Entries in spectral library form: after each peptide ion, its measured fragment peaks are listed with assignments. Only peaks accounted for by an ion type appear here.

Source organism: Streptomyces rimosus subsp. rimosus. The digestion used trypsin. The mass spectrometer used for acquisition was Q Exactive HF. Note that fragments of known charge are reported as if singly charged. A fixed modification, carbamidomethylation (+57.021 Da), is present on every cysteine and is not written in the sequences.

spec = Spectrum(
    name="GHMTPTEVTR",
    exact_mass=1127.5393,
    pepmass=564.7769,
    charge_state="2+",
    peakList=[(84.045,735,"imm E-H2O"),(102.055,415,"imm E"),(110.072,3587,"imm H"),(112.087,915,"imm R-NH3"),(158.093,1081,"y1-NH3"),(167.093,2660,"a2"),(175.120,4385,"y1"),(195.088,9999,"b2"),(308.118,459,"b3-H2O"),(326.130,3073,"b3"),(375.238,451,"y3"),(702.378,6682,"y6"),(803.427,3686,"y7"),(917.450,504,"y8-NH3"),(934.470,6187,"y8")]
)
Match probability: 99%

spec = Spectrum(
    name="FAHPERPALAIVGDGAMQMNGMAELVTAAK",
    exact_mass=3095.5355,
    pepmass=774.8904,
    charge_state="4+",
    peakList=[(218.151,512,"y2"),(260.107,1063,"int. MQ"),(272.123,376,"int. VGD"),(289.187,536,"y3"),(303.113,426,"int. MNG"),(356.173,3161,"b3"),(390.237,1943,"y4"),(489.306,954,"y5"),(731.434,1544,"y7"),(801.925,7236,"b16 2+"),(933.512,884,"y9"),(990.531,2680,"y10"),(1019.548,699,"b9"),(1087.549,1338,"y11-NH3"),(1090.581,3005,"b10"),(1104.575,3051,"y11"),(1203.663,1371,"b11"),(1217.596,513,"y12-H2O"),(1235.620,2722,"y12"),(1302.737,3462,"b12"),(1345.660,553,"y13-H2O"),(1346.647,500,"y13-NH3"),(1359.761,935,"b13"),(1363.683,322,"y13"),(1474.783,2524,"b14"),(1531.805,9999,"b15"),(1584.838,883,"b16-H2O"),(1733.886,1764,"b17"),(1861.942,2658,"b18"),(1992.992,566,"b19"),(2147.030,337,"b21-NH3"),(2164.050,1638,"b21")]
)
Match probability: 99%

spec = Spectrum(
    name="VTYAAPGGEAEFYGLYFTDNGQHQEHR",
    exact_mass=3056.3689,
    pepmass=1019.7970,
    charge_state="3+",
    peakList=[(235.108,880,"int. YA"),(237.124,396,"int. TY-CO"),(265.119,742,"int. TY"),(306.146,602,"int. YAA"),(312.179,1044,"y2"),(318.146,309,"int. TYA-H2O"),(336.156,1950,"int. TYA"),(341.146,1008,"int. PGGE"),(346.177,1836,"b3-H2O"),(364.188,605,"b3"),(407.191,1592,"int. TYAA"),(412.184,676,"int. PGGEA"),(435.225,977,"b4"),(441.222,489,"y3"),(478.268,418,"a5"),(488.254,470,"b5-H2O"),(506.264,526,"b5"),(541.226,932,"int. PGGEAE"),(569.281,638,"y4"),(706.339,878,"y5"),(891.416,617,"y7"),(1005.463,1759,"y8"),(1120.490,897,"y9"),(1221.539,1659,"y10"),(1268.067,736,"y22-NH3 2+"),(1276.578,2794,"y22 2+"),(1368.608,2411,"y11"),(1531.668,3076,"y12"),(1644.749,470,"y13"),(1701.775,2930,"y14"),(1864.842,2273,"y15"),(2011.913,2227,"y16"),(2140.955,881,"y17"),(2211.990,1196,"y18"),(2398.063,460,"y20"),(2455.082,1358,"y21"),(2535.102,1607,"y22-NH3"),(2552.123,9999,"y22"),(2623.166,1377,"y23"),(2694.208,415,"y24"),(2857.277,346,"y25")]
)
Match probability: 99%

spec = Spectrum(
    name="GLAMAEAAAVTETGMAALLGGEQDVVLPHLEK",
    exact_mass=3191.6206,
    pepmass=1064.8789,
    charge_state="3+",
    peakList=[(235.120,575,"int. PH"),(242.151,3830,"b3"),(272.125,586,"int. AEA"),(313.188,1182,"int. AAAV"),(343.161,463,"int. QDV"),(373.193,518,"b4"),(389.240,742,"y3"),(416.236,710,"a5"),(442.232,614,"int. QDVV"),(444.229,908,"b5"),(526.302,540,"y4"),(573.270,911,"b6"),(616.310,515,"a7"),(623.353,9960,"y5"),(644.302,1592,"b7"),(697.338,435,"b8-H2O"),(715.344,1577,"b8"),(736.439,3259,"y6"),(786.382,1319,"b9"),(835.511,1339,"y7"),(885.441,983,"b10"),(934.580,1031,"y8"),(1049.608,785,"y9"),(1145.593,516,"y22-H2O 2+"),(1154.592,587,"y22 2+"),(1177.661,768,"y10"),(1363.727,2519,"y12"),(1420.746,9999,"y13"),(1533.831,5683,"y14"),(1646.915,3332,"y15"),(1717.953,3169,"y16"),(1788.987,2292,"y17"),(1920.032,507,"y18"),(1977.063,1317,"y19"),(2078.108,874,"y20"),(2407.283,561,"y23"),(2549.332,793,"y25")]
)
Match probability: 99%

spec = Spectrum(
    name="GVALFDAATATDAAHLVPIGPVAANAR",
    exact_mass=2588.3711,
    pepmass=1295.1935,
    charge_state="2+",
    peakList=[(228.135,627,"b3"),(251.151,122,"int. HL"),(261.159,118,"int. LF"),(313.224,116,"a4"),(341.220,207,"b4"),(431.240,126,"y4"),(502.275,266,"y5"),(603.313,115,"b6"),(674.354,197,"b7"),(698.396,410,"y7"),(745.392,175,"b8"),(755.419,1177,"y8"),(828.426,258,"b9-H2O"),(846.440,127,"b9"),(868.505,157,"y9"),(899.469,234,"b10-H2O"),(948.529,284,"y10-NH3"),(965.556,9999,"y10"),(1064.625,1929,"y11"),(1177.710,1311,"y12"),(1286.196,312,"precursor-H2O 2+"),(1314.768,1609,"y13"),(1384.686,208,"a15"),(1385.805,781,"y14"),(1412.686,1056,"b15"),(1456.840,1350,"y15"),(1507.768,220,"b16-H2O"),(1525.764,1872,"b16"),(1571.877,384,"y16"),(1606.838,244,"b17-H2O"),(1624.837,3811,"b17"),(1672.918,644,"y17"),(1743.953,1039,"y18"),(1845.001,1693,"y19"),(1916.037,765,"y20"),(1987.062,544,"y21"),(2102.119,324,"y22"),(2249.172,320,"y23")]
)
Match probability: 99%